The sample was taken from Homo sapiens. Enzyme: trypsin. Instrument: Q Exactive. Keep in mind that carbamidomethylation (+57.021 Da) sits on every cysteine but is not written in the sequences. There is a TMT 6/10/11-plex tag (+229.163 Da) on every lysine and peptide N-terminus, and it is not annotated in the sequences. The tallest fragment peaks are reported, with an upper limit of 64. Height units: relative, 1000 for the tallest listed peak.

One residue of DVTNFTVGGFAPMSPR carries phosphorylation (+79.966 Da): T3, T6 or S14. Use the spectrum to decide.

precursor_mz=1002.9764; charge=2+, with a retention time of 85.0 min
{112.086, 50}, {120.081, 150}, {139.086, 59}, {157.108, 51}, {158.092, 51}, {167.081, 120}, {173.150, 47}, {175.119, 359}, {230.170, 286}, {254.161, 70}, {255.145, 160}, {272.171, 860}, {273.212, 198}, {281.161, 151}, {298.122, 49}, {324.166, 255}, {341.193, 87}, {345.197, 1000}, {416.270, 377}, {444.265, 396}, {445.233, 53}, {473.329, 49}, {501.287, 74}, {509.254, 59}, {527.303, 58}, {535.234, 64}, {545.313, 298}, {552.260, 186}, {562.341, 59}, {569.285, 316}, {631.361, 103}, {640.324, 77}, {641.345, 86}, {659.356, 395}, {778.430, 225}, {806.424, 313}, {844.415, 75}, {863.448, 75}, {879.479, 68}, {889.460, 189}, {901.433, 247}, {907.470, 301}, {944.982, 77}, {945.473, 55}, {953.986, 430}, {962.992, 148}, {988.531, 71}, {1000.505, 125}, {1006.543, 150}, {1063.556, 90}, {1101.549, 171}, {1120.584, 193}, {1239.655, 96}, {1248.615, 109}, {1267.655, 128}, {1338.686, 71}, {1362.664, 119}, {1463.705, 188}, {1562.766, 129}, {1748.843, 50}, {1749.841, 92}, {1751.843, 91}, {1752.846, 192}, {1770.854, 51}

Looking at b6 at 907.470, b7 at 1006.543 and b9 at 1120.584, the match is with S14, not with T6. The observation of b4 at 659.356, b5 at 806.424 and b6 at 907.470 is consistent with S14 and inconsistent with T3. Result: site S14, DVTNFTVGGFAPMS[+79.9663]PR.

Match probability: 99%
Annotation: {"R-17 immonium": 112.09, "F immonium": 120.08, "y1-18": 157.11, "y1-17": 158.09, "y1": 175.12, "tag ion": 230.17, "y2-18": 254.16, "y2-17": 255.15, "y2": 272.17, "y3-98": 341.19, "b1": 345.20, "a2": 416.27, "b2": 444.27, "b3-18": 527.30, "b3": 545.31, "y5-98": 569.29, "a4": 631.36, "y6-98": 640.32, "b4-18": 641.35, "b4": 659.36, "a5": 778.43, "b5": 806.42, "y8-98": 844.42, "a6": 879.48, "b6-18": 889.46, "y9-98": 901.43, "b6": 907.47, "prec-98^2+": 953.99, "b7-18": 988.53, "y10-98": 1000.51, "b7": 1006.54, "b8": 1063.56, "y11-98": 1101.55, "b9": 1120.58, "a10": 1239.66, "y12-98": 1248.62, "b10": 1267.66, "b11": 1338.69, "y13-98": 1362.66, "y14-98": 1463.71, "y15-98": 1562.77}